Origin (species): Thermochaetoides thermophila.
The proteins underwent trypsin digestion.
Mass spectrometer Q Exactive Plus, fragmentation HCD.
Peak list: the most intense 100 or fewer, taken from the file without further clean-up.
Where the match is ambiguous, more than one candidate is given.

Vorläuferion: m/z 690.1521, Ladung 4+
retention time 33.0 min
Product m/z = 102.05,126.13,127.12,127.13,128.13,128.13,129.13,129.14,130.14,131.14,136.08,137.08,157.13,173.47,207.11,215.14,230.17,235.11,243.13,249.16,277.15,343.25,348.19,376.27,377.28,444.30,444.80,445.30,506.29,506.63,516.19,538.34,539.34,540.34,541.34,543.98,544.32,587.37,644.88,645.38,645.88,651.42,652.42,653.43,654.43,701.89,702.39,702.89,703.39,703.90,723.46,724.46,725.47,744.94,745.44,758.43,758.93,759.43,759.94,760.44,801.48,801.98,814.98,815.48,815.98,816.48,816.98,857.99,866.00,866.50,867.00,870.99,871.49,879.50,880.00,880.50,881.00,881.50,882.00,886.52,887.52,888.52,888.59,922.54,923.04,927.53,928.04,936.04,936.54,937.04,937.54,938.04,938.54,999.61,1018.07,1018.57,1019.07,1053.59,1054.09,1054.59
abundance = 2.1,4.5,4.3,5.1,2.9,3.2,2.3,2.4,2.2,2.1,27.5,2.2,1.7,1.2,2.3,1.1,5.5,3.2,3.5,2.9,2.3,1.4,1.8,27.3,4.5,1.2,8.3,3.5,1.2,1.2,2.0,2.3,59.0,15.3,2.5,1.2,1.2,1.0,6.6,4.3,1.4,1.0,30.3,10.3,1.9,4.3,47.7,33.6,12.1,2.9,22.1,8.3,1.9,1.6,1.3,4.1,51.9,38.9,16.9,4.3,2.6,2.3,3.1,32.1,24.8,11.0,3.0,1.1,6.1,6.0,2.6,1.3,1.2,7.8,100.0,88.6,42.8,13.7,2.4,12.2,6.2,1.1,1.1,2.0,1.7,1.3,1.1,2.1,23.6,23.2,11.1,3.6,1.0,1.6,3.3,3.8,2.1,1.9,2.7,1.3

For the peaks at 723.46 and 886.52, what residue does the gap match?
The gap is 163.06, which matches tyrosine (Y), residue mass 163.06.

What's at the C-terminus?
Lysine, symbol K.

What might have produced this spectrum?
(tmt)-LTSK(tmt)PSTDDLLEIYALYK(tmt) (very strong)

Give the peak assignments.
y1 376.27; y2 539.34; y3 652.42; y4 723.46; y5 886.52; y6 999.61; b1 343.25; b2 444.30; b4 888.59; b4++ 444.80; b7++ 587.37; b8++ 644.88; b9++ 702.39; b10++ 758.93; b11++ 815.48; b12++ 880.00; b13++ 936.54; b14++ 1018.07; b15++ 1053.59; b12-H2O++ 870.99; b13-H2O++ 927.53; internal-YA-CO 207.11; internal-LE-CO 215.14; internal-YA 235.11; internal-LE 243.13; internal-IY-CO 249.16; internal-IY 277.15; internal-IYA 348.19; internal-SK(tmt) 445.30; internal-PSTDD 516.19; immonium E 102.05; immonium Y 136.08; intact tag 230.17; tag reporter 126.13; tag reporter 127.12; tag reporter 127.13; tag reporter 128.13; tag reporter 128.13; tag reporter 129.13; tag reporter 129.14; tag reporter 130.14; tag reporter 131.14; immonium Y isotope 137.08; y1 isotope 377.28; y2 isotope 540.34; y2 2nd isotope 541.34; b8++ isotope 645.38; b8++ 2nd isotope 645.88; y3 isotope 653.43; y3 2nd isotope 654.43; b9++ isotope 702.89; b9++ 2nd isotope 703.39; b9++ 3rd isotope 703.90; y4 isotope 724.46; y4 2nd isotope 725.47; b10++ isotope 759.43; b10++ 2nd isotope 759.94; b10++ 3rd isotope 760.44; b11++ isotope 815.98; b11++ 2nd isotope 816.48; b11++ 3rd isotope 816.98; b12-H2O++ isotope 871.49; b12++ isotope 880.50; b12++ 2nd isotope 881.00; b12++ 3rd isotope 881.50; y5 isotope 887.52; y5 2nd isotope 888.52; b13-H2O++ isotope 928.04; b13++ isotope 937.04; b13++ 2nd isotope 937.54; b13++ 3rd isotope 938.04; b14++ isotope 1018.57; b14++ 2nd isotope 1019.07; b15++ isotope 1054.09; b15++ 2nd isotope 1054.59